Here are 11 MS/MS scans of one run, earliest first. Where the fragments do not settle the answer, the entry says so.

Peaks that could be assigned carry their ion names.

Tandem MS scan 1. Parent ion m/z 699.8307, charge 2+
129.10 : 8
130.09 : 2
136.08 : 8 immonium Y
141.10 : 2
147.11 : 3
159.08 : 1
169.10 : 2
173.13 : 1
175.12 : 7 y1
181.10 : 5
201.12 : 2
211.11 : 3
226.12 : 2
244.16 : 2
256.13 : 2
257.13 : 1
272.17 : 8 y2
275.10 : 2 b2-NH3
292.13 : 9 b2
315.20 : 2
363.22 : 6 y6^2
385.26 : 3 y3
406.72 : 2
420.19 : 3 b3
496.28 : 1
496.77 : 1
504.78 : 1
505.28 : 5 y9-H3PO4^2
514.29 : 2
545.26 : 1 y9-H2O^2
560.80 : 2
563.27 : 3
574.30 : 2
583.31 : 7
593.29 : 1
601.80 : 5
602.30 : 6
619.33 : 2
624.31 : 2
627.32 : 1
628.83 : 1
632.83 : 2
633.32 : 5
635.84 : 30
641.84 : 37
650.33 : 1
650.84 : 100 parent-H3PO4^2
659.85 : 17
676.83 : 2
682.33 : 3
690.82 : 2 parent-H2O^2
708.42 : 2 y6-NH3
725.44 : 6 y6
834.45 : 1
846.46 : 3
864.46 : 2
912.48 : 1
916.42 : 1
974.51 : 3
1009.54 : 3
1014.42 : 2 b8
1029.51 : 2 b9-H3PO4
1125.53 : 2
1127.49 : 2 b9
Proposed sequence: YQQSS(+79.97)PSRLPR
Estimated probability: 80%
Competing matches: YQQS(+79.97)SPSRLPR - 15%

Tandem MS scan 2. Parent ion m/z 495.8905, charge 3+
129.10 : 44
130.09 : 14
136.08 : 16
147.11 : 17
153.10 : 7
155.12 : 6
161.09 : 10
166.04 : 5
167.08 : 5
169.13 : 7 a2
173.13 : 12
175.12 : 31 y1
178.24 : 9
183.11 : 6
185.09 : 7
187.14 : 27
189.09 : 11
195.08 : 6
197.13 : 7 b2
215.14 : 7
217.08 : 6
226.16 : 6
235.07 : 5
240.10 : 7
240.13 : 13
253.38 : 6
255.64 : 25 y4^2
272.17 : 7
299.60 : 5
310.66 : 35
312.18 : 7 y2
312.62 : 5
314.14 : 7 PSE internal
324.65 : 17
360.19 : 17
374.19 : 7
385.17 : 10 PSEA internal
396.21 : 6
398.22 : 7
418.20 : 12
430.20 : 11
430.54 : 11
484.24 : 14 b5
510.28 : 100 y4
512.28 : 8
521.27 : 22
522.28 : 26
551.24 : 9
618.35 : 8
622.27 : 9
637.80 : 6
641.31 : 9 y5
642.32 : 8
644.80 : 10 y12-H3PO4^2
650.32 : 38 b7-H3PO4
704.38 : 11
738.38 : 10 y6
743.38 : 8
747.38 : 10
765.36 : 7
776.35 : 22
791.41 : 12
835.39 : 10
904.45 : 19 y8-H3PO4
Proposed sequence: VPSEAPS(+79.97)PMPTHR
Estimated probability: 99%
Modifications: phosphorylation on S7; Formula: C60H97N18O22PS; Calculated monoisotopic mass: 1484.6483 Da

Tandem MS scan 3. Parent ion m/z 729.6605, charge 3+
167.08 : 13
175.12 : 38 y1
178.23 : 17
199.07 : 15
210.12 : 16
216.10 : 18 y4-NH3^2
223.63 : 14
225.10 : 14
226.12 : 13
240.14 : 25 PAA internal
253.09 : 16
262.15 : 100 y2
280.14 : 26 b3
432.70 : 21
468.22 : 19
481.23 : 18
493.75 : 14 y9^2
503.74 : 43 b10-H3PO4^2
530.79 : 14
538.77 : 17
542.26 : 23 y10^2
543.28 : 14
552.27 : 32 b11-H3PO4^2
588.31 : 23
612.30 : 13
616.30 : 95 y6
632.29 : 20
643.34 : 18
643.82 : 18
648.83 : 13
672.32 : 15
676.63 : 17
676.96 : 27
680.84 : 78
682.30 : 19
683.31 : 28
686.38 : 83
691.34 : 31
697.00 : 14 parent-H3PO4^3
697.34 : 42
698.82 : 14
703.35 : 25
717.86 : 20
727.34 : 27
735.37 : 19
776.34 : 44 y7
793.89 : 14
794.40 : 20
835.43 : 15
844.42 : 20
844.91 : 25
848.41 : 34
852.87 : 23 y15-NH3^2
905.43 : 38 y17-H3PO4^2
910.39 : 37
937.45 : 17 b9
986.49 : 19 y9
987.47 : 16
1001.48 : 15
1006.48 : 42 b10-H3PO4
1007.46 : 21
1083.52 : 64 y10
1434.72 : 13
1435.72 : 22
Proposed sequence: AAHDALRSDS(+79.97)PPLC(+57.02)PAADSR
Estimated probability: 85%
Modifications: phosphorylation on S10 and carbamidomethylation on C14; Formula: C86H140N29O34PS; Calculated monoisotopic mass: 2185.9576 Da

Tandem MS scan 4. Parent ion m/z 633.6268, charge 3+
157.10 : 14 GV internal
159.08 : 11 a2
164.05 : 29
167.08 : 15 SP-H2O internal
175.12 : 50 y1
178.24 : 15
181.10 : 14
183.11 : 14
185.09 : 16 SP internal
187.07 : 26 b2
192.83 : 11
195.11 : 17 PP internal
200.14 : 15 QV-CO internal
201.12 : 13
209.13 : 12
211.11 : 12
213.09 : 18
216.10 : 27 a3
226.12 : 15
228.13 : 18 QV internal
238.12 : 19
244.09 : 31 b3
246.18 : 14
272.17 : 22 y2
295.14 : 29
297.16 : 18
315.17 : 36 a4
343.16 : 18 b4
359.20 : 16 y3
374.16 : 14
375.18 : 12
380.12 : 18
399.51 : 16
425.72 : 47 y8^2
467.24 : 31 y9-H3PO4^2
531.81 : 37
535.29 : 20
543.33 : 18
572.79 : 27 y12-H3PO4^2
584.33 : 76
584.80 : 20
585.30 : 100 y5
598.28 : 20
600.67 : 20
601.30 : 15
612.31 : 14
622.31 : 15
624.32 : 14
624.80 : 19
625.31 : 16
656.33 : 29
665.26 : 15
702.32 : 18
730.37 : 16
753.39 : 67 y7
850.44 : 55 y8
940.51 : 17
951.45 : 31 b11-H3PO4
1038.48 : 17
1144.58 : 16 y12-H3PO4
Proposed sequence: GEGVSQVGPGT(+79.97)PPAPESPR
Estimated probability: 95%
Modifications: phosphorylation on T11; Formula: C77H124N23O31P; Calculated monoisotopic mass: 1897.8571 Da

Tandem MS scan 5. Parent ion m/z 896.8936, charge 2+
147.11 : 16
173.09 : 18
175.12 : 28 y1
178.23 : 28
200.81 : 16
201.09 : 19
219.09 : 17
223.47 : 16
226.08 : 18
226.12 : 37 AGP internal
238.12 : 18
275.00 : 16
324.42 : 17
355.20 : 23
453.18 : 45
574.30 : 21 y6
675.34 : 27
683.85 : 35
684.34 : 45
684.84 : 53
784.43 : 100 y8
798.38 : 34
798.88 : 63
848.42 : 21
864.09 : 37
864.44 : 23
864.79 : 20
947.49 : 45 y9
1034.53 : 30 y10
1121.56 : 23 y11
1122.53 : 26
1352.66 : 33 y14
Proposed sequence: S(+79.97)SSVGSSSSYPISSAGPR
Estimated probability: 40%
Competing matches: SSS(+79.97)VGSSSSYPISSAGPR - 30%; SS(+79.97)SVGSSSSYPISSAGPR - 15%

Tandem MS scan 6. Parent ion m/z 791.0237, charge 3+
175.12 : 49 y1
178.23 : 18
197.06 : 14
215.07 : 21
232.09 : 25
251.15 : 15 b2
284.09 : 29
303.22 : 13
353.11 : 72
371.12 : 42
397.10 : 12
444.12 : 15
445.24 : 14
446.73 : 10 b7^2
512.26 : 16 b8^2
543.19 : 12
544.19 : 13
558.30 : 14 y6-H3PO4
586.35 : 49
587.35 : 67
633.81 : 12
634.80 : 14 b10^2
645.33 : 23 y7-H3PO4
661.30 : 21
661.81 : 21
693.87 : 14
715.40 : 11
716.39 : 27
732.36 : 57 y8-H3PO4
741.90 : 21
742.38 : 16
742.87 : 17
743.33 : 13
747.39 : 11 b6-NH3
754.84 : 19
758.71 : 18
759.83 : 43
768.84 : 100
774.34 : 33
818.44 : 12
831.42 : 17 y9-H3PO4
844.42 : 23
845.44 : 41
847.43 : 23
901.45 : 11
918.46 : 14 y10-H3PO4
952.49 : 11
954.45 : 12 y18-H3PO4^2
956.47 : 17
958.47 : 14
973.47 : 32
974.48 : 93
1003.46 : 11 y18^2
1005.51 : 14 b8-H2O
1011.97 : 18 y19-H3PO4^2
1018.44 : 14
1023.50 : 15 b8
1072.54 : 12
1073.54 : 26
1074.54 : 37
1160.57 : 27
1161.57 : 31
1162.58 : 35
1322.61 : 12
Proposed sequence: IHDLREQMMNSSVSSGS(+79.97)GSLR
Estimated probability: 55%
Competing matches: IHDLREQMMNSSVSSGSGS(+79.97)LR - 35%; IHDLREQMMNSSVSS(+79.97)GSGSLR - 10%

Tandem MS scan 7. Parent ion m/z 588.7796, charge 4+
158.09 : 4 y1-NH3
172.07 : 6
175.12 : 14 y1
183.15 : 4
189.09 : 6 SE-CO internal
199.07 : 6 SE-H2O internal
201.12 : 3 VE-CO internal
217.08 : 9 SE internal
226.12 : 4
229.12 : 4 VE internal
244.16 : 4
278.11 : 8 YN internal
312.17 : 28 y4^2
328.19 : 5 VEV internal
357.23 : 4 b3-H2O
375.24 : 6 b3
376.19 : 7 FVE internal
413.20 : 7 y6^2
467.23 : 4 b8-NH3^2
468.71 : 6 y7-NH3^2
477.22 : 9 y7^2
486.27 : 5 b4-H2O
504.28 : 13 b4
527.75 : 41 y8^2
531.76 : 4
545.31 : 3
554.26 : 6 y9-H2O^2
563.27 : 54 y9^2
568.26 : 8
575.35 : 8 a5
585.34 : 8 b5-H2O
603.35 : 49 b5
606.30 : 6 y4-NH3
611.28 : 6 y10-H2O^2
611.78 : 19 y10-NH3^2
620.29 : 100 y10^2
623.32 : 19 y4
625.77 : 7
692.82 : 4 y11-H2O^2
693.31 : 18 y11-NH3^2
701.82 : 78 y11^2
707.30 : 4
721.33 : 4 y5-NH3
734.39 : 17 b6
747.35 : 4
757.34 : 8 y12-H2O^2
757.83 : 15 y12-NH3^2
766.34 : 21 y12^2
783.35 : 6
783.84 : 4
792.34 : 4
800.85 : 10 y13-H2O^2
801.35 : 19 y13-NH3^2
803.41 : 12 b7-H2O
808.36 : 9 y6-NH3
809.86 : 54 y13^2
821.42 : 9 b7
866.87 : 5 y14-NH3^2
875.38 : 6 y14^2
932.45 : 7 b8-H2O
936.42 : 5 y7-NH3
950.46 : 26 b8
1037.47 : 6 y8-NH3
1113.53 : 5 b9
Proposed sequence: KFVEVMSEYNATQSDYRER
Estimated probability: 99%
Modifications: none; Formula: C101H154N28O35S; Calculated monoisotopic mass: 2351.0852 Da

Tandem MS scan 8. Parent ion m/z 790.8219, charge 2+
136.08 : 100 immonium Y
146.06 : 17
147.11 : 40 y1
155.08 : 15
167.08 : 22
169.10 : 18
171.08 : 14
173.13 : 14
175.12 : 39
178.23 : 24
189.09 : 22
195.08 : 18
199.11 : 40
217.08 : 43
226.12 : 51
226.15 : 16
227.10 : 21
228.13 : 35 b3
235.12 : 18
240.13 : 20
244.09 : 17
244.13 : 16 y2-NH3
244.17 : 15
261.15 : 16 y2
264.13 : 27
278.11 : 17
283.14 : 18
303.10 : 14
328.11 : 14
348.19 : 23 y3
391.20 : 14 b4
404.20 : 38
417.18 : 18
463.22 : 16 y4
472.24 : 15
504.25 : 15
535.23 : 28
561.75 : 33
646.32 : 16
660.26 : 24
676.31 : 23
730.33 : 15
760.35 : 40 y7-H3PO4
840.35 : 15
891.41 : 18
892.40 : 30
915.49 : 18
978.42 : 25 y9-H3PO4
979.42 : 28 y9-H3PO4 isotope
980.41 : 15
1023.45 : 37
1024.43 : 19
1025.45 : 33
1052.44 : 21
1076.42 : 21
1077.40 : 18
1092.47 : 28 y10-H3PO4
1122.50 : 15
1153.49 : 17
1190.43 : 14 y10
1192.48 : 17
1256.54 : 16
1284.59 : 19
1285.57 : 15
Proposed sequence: GGLYNSMDS(+79.97)LDSNK
Estimated probability: 90%
Competing matches: GGLYNS(+79.97)MDSLDSNK - 10%
Modifications: phosphorylation on S9; Formula: C61H98N17O28PS; Calculated monoisotopic mass: 1579.6226 Da

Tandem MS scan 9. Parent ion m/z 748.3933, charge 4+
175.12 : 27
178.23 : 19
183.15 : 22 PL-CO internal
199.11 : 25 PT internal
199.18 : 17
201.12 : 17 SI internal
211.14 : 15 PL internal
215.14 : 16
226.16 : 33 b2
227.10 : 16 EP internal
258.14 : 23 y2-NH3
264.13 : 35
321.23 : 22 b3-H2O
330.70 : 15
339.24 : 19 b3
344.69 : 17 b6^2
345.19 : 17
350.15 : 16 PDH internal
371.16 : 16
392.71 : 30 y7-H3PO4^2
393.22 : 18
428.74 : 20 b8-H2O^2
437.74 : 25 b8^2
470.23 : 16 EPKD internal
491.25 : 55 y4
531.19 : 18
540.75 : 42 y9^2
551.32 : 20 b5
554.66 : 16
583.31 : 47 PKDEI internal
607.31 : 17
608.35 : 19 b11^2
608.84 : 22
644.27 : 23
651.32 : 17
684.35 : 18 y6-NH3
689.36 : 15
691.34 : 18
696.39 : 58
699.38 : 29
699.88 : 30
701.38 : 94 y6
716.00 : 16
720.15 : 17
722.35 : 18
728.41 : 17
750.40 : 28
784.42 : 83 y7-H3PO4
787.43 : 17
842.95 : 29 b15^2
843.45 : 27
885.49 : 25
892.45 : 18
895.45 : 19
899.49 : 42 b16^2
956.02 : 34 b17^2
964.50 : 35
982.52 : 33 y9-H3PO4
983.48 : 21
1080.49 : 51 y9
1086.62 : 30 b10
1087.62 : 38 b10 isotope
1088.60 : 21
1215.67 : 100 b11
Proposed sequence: KPLPDHVSIVEPKDEILPTT(+79.97)PISEQK
Estimated probability: 98%
Modifications: phosphorylation on T20; Formula: C131H217N32O45P; Calculated monoisotopic mass: 2989.5413 Da

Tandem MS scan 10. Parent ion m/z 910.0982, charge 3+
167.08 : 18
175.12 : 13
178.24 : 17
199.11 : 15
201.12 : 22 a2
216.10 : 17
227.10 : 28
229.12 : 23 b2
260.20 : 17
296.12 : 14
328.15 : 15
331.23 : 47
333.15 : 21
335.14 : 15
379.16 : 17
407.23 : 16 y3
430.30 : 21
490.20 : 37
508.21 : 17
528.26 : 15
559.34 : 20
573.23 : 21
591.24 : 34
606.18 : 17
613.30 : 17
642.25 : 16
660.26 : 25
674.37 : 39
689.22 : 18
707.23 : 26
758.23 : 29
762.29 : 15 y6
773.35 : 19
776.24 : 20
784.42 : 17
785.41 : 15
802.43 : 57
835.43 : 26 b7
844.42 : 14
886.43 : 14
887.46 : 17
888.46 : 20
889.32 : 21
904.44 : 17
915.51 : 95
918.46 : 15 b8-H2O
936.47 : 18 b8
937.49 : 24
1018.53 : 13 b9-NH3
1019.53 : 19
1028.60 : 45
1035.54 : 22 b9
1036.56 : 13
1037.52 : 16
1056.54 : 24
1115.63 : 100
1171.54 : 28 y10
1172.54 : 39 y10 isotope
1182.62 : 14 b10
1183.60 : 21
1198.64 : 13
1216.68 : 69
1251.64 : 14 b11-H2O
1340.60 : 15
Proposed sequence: DLLLDHQTVFSQC(+57.02)PALQTSS(+79.97)PYK
Estimated probability: 45%
Competing matches: DLLLDHQTVFSQC(+57.02)PALQT(+79.97)SSPYK - 30%; DLLLDHQTVFSQC(+57.02)PALQTS(+79.97)SPYK - 10%

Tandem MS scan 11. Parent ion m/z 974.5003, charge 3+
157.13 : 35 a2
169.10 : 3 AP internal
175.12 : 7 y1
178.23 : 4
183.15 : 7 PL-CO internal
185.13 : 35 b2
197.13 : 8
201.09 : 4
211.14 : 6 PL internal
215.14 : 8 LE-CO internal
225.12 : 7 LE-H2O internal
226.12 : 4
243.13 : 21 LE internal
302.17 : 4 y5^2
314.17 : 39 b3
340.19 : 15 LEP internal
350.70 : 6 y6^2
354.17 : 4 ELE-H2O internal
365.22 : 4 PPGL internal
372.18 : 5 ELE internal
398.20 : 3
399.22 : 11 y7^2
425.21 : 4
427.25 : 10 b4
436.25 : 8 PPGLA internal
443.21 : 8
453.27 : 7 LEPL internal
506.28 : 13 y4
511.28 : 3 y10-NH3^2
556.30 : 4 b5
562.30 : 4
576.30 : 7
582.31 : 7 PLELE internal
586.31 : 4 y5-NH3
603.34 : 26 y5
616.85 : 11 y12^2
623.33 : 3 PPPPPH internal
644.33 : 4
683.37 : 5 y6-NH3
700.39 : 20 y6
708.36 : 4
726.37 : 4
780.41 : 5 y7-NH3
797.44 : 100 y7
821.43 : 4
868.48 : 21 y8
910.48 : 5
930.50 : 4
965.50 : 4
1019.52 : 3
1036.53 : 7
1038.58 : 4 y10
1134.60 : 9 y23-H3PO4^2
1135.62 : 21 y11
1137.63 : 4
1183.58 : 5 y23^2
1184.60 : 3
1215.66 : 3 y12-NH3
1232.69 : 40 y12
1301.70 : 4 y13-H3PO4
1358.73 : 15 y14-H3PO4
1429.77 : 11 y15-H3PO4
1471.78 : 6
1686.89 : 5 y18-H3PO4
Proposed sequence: ALELEPLELEGSLAGS(+79.97)PPGLAPPPPPHR
Estimated probability: 99%
Modifications: phosphorylation on S16; Formula: C129H206N33O42P; Calculated monoisotopic mass: 2920.4736 Da

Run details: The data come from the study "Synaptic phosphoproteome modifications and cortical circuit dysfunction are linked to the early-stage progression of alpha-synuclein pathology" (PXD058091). The sample under study is from Mus musculus. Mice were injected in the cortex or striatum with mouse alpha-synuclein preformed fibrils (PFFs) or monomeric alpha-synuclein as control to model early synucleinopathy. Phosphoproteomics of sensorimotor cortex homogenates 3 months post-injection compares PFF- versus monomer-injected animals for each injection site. Recorded for this sample: strain: C57; material: sensorimotor cortex homogenate; treatment: alpha-synuclein preformed fibrils; time: 3 months post-injection; extract: phosphopeptide enrichment (PolyMAC). Proteins were digested with trypsin. The measurements used Orbitrap Fusion Lumos as the mass spectrometer and HCD for fragmentation.